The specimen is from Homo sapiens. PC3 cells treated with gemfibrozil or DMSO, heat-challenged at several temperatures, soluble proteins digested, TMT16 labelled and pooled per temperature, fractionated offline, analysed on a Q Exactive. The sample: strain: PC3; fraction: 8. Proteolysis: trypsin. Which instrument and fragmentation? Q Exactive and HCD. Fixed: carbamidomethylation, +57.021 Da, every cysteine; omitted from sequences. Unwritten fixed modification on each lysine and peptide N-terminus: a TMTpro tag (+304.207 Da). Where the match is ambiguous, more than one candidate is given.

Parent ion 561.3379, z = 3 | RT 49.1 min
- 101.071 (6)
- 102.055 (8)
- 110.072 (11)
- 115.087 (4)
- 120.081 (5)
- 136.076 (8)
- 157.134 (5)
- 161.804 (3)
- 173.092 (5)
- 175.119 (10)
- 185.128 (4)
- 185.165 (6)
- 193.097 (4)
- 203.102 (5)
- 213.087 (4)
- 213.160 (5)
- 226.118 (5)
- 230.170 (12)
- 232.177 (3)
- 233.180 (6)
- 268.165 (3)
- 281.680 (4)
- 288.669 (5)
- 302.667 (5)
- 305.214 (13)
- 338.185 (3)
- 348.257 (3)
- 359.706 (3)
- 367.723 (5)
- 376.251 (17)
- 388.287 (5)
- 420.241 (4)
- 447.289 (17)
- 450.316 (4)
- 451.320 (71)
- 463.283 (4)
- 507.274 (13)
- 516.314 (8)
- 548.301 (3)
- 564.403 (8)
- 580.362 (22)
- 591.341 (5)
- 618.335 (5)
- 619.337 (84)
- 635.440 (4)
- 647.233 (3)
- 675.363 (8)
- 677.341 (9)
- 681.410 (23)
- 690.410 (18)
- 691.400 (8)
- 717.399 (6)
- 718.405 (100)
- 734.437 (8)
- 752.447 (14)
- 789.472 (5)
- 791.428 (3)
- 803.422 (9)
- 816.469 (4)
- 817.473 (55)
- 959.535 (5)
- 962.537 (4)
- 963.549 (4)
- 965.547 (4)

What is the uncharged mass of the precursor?
1680.992 Da, which is the difference m/z − 1.00728 multiplied by 3.

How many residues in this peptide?
Peptide length = 11 residues.

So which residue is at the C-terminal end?
Lysine, K.

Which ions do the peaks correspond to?
451.320 -> y1 +K | 580.362 -> y2 +E | 681.410 -> y3 +T | 752.447 -> y4 +A | 376.251 -> b1 +A | 447.289 -> b2 +A | 619.337 -> b4 +N[Deamidated]G | 718.405 -> b5 +V | 817.473 -> b6 +V | 281.680 -> y2-18^2+ | 734.437 -> y4-18 | 367.723 -> y4-18^2+ | 348.257 -> a1 | 591.341 -> a4 | 690.410 -> a5 | 157.134 -> internal LA-28 | 173.092 -> internal AT | 185.128 -> internal LA | 185.165 -> internal VL-28 | 213.160 -> internal VL | 102.055 -> E immonium | 305.214 -> cleaved tag

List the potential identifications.
AAN[Deamidated]GVVLATEK, probability 0.95

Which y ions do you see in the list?
y1, y2, y3 and y4.